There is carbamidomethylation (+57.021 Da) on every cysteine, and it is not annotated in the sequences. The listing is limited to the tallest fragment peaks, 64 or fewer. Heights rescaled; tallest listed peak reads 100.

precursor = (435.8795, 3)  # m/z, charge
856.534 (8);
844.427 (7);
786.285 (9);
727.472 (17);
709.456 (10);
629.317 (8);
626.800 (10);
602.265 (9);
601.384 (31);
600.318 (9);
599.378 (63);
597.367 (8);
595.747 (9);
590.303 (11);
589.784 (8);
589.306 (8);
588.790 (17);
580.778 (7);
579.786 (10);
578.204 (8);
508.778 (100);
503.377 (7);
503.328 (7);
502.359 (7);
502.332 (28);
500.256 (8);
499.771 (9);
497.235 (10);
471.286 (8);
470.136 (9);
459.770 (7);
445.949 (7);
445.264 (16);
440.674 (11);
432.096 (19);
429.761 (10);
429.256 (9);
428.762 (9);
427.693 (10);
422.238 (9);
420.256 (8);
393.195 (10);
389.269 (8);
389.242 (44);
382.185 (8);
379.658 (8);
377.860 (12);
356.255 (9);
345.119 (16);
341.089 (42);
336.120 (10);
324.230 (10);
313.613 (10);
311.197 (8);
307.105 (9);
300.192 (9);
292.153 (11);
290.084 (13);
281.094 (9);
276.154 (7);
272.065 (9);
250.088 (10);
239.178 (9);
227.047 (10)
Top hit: ECCEKPLLEK [high, 99%]
Modified residues: only the fixed ones; Elemental formula: C54H92N14O19S2; Intensity explained: 47%; Bond coverage: 8 of 9; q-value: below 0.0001; Precursor neutral mass: 1304.617 Da; Order not shown by the fragments: E9-K10
Matched peaks:
276.154 → y2
389.242 → y3
502.332 → y4
599.378 → y5
300.192 → y5 2+
727.472 → y6
428.762 → y7 2+
508.778 → y8 2+
588.790 → y9 2+
290.084 → b2
709.456 → y6-H2O
499.771 → y8-H2O 2+
500.256 → y8-NH3 2+
579.786 → y9-H2O 2+
432.096 → b3-H2O
345.119 → b5-H2O 2+
786.285 → b6-H2O
324.230 → internal PLL
578.204 → internal CCEK

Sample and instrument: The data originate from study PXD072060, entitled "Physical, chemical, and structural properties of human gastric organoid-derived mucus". The study covers Homo sapiens and Sus scrofa domesticus. Proteins were cut into peptides with trypsin. MS/MS acquired on Bruker Daltonics timsTOF series.